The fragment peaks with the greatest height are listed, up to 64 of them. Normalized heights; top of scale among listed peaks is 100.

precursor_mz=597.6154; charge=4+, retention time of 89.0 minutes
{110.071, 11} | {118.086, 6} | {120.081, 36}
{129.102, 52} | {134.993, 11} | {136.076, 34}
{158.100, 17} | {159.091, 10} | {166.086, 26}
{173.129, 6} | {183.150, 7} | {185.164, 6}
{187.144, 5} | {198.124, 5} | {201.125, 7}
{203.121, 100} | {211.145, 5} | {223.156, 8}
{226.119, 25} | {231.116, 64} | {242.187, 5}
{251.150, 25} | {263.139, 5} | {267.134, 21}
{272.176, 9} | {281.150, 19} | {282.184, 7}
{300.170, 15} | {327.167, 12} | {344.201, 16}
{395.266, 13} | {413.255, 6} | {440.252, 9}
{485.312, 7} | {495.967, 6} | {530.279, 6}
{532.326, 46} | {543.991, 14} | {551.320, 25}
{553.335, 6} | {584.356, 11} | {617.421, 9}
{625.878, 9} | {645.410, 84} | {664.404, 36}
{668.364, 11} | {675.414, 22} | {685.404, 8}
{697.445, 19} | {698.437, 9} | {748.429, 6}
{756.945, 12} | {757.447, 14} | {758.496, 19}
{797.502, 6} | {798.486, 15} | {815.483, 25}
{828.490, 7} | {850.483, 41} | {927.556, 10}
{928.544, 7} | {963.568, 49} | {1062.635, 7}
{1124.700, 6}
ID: HLPLALLPQTLLDQKVKVVYV, probability 90%
Modifications: none
Elemental formula: C114H191N27O28
Calculated monoisotopic mass: 2386.4352 Da
Precursor error: -1.1 ppm
Observed mass: 2386.432 Da
Annotated peaks:
m/z 110.071: immonium H
m/z 118.086: y1
m/z 136.076: immonium Y
m/z 223.156: a2
m/z 251.150: b2
m/z 263.139: y2-H2O
m/z 281.150: y2
m/z 282.184: internal-PLA
m/z 327.167: internal-PQT
m/z 395.266: internal-LPLA
m/z 440.252: internal-LPQT
m/z 532.326: b5
m/z 543.991: y14³⁺
m/z 553.335: internal-PQTLL
m/z 645.410: b6
m/z 668.364: internal-PQTLLD
m/z 758.496: b7
m/z 815.483: y14²⁺
Probably mixed in: MVLWLKGVTF (2+), giving y1 166.086, b2 231.116, y2 267.134, b3 344.201, b4 530.279, y5 551.320, y6 664.404, y7 850.483, b8 927.556, y8 963.568, y9 1062.635

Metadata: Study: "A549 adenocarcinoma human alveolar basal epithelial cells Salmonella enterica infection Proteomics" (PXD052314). The study's record names Escherichia coli and Homo sapiens. Experimental condition: strain: A549; material: cells. Measurement was carried out with no protease digestion. These are HCD spectra acquired on Orbitrap Exploris 480.